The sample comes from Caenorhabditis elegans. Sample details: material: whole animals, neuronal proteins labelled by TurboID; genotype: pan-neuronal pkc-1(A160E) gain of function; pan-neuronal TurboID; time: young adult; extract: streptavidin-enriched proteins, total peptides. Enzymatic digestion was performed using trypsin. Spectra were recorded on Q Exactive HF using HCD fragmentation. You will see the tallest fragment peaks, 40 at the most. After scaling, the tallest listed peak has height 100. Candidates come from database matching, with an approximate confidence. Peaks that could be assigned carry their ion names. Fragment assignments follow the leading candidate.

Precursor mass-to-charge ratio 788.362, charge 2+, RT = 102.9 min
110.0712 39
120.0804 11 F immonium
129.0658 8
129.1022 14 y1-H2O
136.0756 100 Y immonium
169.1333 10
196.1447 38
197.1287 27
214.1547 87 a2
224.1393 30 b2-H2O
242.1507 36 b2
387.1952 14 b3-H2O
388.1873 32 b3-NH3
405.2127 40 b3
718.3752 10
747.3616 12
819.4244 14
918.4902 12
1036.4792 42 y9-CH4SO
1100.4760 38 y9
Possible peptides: {"QLYAPFEC[+57.0215]ATTM[+15.9949]K": "good, 90%"}
Elemental formula: C69H106N16O22S2
Explained intensity: 72%
Backbone bonds with an ion: 3 of 12
Protein match: Pyruvate carboxylase 1 (pyc-1, O17732)
Protein's organism: Caenorhabditis elegans
Neutral mass: 1574.709 Da
Residues whose order the peaks leave open: Q1-L2, P5-K13